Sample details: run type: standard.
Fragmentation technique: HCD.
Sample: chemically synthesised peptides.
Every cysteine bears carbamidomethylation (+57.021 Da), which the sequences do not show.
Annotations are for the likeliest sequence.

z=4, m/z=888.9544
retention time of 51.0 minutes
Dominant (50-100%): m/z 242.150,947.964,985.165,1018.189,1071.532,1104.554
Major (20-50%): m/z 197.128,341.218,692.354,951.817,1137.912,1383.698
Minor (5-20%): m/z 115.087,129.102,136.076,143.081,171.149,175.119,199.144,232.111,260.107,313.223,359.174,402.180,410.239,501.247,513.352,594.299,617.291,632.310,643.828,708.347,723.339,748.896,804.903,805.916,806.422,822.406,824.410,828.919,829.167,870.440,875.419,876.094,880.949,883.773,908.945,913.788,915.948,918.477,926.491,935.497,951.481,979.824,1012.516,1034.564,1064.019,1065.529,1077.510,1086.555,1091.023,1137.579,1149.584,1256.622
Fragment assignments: y(1) = 175.12 | y(4) = 594.30 | y(5) = 723.34 | y(6) = 822.41 | y(7) = 935.50 | y(8) = 1034.56 | y(9) = 1149.58 | y(10) 2+ = 643.83 | y(11) = 1383.70 | y(11) 2+ = 692.35 | y(12) 2+ = 748.90 | y(13) 2+ = 805.92 | y(15) 2+ = 926.49 | y(17) 2+ = 1064.02 | y(21) 3+ = 876.09 | y(22) 3+ = 913.79 | y(23) 3+ = 951.48 | y(24) 3+ = 985.17 | y(25) 3+ = 1018.19 | y(26) 3+ = 1071.53 | y(27) 3+ = 1104.55 | y(28) 3+ = 1137.58 | b(2) = 143.08 | b(3) = 242.15 | b(4) = 341.22 | b(5) = 501.25 | a(2) = 115.09 | a(4) = 313.22 | internal VV-CO = 171.15 | internal VV = 199.14 | internal VC-CO = 232.11 | internal VC = 260.11 | internal VVC = 359.17 | imm. Y = 136.08 | y(13) 2+ 13C = 806.42 | y(23) 3+ 13C = 951.82 | y(28) 3+ 13C = 1137.91
Peptide candidates:
  AAVVCVTLLDRLDCDQINLPHDVLVEYQQR, probability 99%
Chemical formula: C153H250N44O49S2
Neutral mass: 3551.788 Da
Order not shown by the fragments: D10-D13, C14-D15, Q16-I17, Y27-Q29